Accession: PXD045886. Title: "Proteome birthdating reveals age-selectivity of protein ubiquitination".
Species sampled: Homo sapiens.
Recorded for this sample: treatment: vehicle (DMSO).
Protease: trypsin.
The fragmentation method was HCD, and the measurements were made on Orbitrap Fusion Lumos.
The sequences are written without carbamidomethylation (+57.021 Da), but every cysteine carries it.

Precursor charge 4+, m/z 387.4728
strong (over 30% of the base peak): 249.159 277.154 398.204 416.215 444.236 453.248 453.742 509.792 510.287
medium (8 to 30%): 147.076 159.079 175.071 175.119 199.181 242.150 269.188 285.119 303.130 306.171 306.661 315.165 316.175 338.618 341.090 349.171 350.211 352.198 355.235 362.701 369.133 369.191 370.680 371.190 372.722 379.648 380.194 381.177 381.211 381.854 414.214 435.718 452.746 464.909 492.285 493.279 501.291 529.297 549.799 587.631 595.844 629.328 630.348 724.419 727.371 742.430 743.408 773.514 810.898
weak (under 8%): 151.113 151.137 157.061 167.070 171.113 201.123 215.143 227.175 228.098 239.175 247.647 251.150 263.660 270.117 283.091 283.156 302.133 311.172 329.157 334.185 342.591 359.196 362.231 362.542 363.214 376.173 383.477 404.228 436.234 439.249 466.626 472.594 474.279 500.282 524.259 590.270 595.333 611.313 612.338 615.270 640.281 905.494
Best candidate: LSSAGLIYLHFGHK[+4.0251]
Chance of being right: 99%
Calculated monoisotopic mass: 1545.8606 Da
Source protein: MYG1 exonuclease (MYG1, Q9HB07)
Protein positions: 129-142
Residues the ladder does not order: L1-S2, S3-A4, L9-H10, F11-G12
Peak identities: y1 at 151.137, b2 at 201.123, internal AGL at 242.150, internal SSAG at 303.130, y5-NH3++ at 306.661, internal AGLI at 355.235, b4 at 359.196, b5-H2O at 398.204, internal YLH at 414.214, b5 at 416.215, y7++ at 453.248, y4-H2O at 474.279, y4 at 492.285, y8++ at 509.792, b6 at 529.297, b12++ at 630.348, y6 at 742.430, y7 at 905.494